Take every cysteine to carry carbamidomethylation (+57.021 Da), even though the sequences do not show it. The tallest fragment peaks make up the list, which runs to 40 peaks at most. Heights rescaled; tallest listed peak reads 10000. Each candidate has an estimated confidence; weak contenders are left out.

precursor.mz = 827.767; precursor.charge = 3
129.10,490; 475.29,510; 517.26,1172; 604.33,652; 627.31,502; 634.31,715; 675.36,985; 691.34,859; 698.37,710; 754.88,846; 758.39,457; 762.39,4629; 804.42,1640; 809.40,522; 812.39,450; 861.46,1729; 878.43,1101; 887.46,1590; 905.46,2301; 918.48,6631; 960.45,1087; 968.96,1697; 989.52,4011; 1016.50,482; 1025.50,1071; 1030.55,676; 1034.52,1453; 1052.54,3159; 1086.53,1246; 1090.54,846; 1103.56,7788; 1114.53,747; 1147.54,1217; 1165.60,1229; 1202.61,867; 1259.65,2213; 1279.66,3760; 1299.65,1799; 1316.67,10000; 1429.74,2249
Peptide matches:
- SKFEAAGITFIGGVNAGVSAEEAKK, probability 0.99
Cleavages seen: 16 of 24 | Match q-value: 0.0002 | Observed mass: 2480.279 Da | Order not shown by the fragments: S1-A6, E22-K25
Peak identities: 1316.67 (y14), 1103.56 (y11), 918.48 (y9), 762.39 (y7), 989.52 (y10), 1279.66 (b13), 1052.54 (b10), 905.46 (b9), 1429.74 (y15), 1259.65 (y13), 1299.65 (y14-NH3), 861.46 (y8), 804.42 (b8), 887.46 (b9-H2O), 1034.52 (b10-H2O), 1086.53 (y11-NH3), 1165.60 (b11), 675.36 (y6), 1202.61 (y12), 691.34 (b7), 634.31 (b6), 604.33 (y5), 475.29 (y4), 129.10 (y1-H2O)

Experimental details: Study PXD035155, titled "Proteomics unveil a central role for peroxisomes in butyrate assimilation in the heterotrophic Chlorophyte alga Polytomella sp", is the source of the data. This sample is of Polytomella sp. SAG 198.80 origin. Sample details: strain: SAG 198.80; material: cells; medium: HAP medium with acetate (1 gC/L); time: exponential growth phase. Proteins were digested with trypsin. The data come from Q Exactive HF.